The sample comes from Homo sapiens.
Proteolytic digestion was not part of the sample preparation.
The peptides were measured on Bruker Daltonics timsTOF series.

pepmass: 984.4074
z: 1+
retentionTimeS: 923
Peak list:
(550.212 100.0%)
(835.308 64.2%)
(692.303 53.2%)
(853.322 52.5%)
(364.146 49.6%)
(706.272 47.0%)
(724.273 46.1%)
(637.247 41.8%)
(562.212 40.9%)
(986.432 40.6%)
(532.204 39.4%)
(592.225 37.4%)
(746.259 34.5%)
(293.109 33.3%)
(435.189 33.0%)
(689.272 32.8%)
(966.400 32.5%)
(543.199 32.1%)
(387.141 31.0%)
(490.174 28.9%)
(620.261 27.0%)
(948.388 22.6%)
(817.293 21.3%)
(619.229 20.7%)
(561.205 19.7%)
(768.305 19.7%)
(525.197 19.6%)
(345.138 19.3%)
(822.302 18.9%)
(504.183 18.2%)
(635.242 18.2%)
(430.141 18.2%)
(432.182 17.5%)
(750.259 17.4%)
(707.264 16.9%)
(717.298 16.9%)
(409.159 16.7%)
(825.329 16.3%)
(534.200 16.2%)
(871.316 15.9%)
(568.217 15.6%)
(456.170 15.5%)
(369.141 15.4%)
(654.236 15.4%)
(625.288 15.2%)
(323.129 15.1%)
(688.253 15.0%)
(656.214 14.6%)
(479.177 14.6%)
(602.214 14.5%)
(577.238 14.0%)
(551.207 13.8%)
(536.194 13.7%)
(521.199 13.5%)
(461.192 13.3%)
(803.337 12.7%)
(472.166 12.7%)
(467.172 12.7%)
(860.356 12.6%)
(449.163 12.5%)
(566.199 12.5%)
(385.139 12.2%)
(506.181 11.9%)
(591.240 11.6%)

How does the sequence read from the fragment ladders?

A neutral mass of 983.400 Da follows from the precursor at m/z 984.4074 with charge 1+.

b series, reading in from the N-terminus, initial value a proton (1.007):
b2 293.109: +292.102 = a gap that fits E + Y (order open)
b3 364.146: +71.037 = A
b4 435.189: +71.043 = A
b5 550.212: +115.023 = D
b6 637.247: +87.035 = S
b7 724.273: +87.026 = S
b8 853.322: +129.049 = E
Difference between MH+ less water and the last b ion: 113.07 = L/I

These steps get as far as [292.102]AADSSEL, leaving the gaps open. Read L as L or I.

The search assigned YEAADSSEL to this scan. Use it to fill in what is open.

- YE: calculated 292.106, observed 292.102
Its calculated mass is 983.408 Da, and the precursor gives 983.400.

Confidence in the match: 99%
Annotated peaks: 293.109 b(2) | 345.138 internal AADS | 364.146 b(3) | 435.189 b(4) | 532.204 b(5)-H2O | 550.212 b(5) | 551.207 b(5) isotope | 619.229 b(6)-H2O | 637.247 b(6) | 692.303 y(7) | 706.272 b(7)-H2O | 707.264 b(7)-H2O isotope | 724.273 b(7) | 803.337 y(8)-H2O | 825.329 a(8) | 835.308 b(8)-H2O | 853.322 b(8) | 966.400 parent-H2O